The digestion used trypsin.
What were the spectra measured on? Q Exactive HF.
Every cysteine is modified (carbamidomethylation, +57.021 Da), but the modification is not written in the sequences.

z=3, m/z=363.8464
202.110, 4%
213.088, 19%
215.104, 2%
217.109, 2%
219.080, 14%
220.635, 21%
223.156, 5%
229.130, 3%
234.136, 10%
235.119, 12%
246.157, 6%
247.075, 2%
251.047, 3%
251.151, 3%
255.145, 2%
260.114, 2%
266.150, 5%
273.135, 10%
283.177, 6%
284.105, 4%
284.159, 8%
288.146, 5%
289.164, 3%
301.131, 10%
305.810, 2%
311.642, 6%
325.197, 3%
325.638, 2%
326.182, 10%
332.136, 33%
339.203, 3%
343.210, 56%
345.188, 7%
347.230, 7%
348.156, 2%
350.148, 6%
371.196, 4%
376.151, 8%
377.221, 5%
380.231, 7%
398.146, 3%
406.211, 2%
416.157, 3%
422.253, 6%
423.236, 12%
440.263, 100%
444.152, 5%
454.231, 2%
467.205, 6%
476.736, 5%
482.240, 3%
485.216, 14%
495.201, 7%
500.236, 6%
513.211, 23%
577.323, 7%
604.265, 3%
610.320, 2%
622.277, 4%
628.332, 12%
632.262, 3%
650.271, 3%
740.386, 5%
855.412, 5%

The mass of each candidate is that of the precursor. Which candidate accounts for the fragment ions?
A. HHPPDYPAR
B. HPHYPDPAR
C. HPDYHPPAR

C fits best. For the b and y ions, the match counts are 4 for A, 5 for B and 14 for C.

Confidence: 0.99
Labelled peaks: y2 at 246.157 | y3 at 343.210 | y4 at 440.263 | y4^2+ at 220.635 | y5 at 577.323 | y5^2+ at 289.164 | y6 at 740.386 | y7 at 855.412 | y8^2+ at 476.736 | b2 at 235.119 | b3 at 350.148 | b4 at 513.211 | b5 at 650.271 | b5^2+ at 325.638 | y2-NH3 at 229.130 | y3-H2O at 325.197 | y3-NH3 at 326.182 | y4-H2O at 422.253 | y4-NH3 at 423.236 | b2-H2O at 217.109 | b3-H2O at 332.136 | b4-H2O at 495.201 | b5-H2O at 632.262 | a4 at 485.216 | a5 at 622.277 | internal PD at 213.088 | internal PPA at 266.150 | internal YH-CO at 273.135 | internal YH at 301.131 | internal PDY at 376.151 | internal DYH at 416.157